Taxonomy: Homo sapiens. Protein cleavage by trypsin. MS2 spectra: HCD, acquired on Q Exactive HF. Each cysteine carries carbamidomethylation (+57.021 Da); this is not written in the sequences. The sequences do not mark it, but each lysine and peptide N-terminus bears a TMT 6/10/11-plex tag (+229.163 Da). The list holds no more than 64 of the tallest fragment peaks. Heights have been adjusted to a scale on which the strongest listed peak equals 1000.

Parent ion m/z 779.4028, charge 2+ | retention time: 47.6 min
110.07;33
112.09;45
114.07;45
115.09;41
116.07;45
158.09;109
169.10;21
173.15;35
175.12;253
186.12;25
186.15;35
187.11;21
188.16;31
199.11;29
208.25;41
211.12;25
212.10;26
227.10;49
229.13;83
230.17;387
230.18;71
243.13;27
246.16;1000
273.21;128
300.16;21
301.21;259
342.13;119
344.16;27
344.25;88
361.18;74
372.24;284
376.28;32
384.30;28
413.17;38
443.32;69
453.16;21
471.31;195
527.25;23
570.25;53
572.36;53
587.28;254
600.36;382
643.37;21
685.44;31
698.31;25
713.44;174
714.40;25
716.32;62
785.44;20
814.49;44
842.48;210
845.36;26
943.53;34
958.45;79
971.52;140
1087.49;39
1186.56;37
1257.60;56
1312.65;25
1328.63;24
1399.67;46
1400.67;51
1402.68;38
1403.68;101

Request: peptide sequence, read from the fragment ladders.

The uncharged mass of the precursor at m/z 779.4028 (2+) is 1556.791 Da.

y ladder from the C-terminus, baseline water + proton = 19.018:
y1 175.12: +156.10 = R
y2 246.16: +71.04 = A
y3 361.18: +115.02 = D
y5 587.28: +226.10 = a gap (could be E + P, in either order)
y6 716.32: +129.04 = E
y7 845.36: +129.04 = E
y8 958.45: +113.09 = L/I
y9 1087.49: +129.04 = E
y10 1186.56: +99.07 = V
y11 1257.60: +71.04 = A
MH+ - last y ion: 300.20 = A with the terminal +229.16

Here is the b series, read from the N-terminus and starting from a proton (1.007):
b1 301.21: +300.20 = A with the terminal +229.16
b2 372.24: +71.03 = A
b3 471.31: +99.07 = V
b4 600.36: +129.05 = E
b5 713.44: +113.08 = L/I
b6 842.48: +129.04 = E
b7 971.52: +129.04 = E
b 1312.65: +341.13 = residues left unassigned
Taking water and the last b ion from MH+ leaves 227.14 = a gap (could be A + R, or L/I + N, or Q + V, in either order)

Combined: AAVELEE{226.10}DAR. These steps give only the mass of each gap. Mass does not tell L from I, so L stands for either.

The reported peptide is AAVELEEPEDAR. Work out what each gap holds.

- PE: calculated 226.095, observed 226.10
The peptide's calculated mass is 1556.789 Da.

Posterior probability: 99%
Peak identities: 112.09 -> immonium R-NH3, 158.09 -> y1-NH3, 175.12 -> y1, 199.11 -> int(EP-CO), 227.10 -> int(EP), 229.13 -> y2-NH3, 230.17 -> cleaved tag, 243.13 -> int(EL), 246.16 -> y2, 273.21 -> a1, 300.16 -> int(AVE), 301.21 -> b1, 342.13 -> int(PED), 344.16 -> y3-NH3, 344.25 -> a2, 361.18 -> y3, 372.24 -> b2, 413.17 -> int(PEDA), 443.32 -> a3, 471.31 -> b3, 570.25 -> y5-NH3, 572.36 -> a4, 587.28 -> y5, 600.36 -> b4, 685.44 -> a5, 698.31 -> y6-H2O, 713.44 -> b5, 716.32 -> y6, 814.49 -> a6, 842.48 -> b6, 845.36 -> y7, 943.53 -> a7, 958.45 -> y8, 971.52 -> b7, 1087.49 -> y9, 1186.56 -> y10, 1257.60 -> y11, 1312.65 -> b10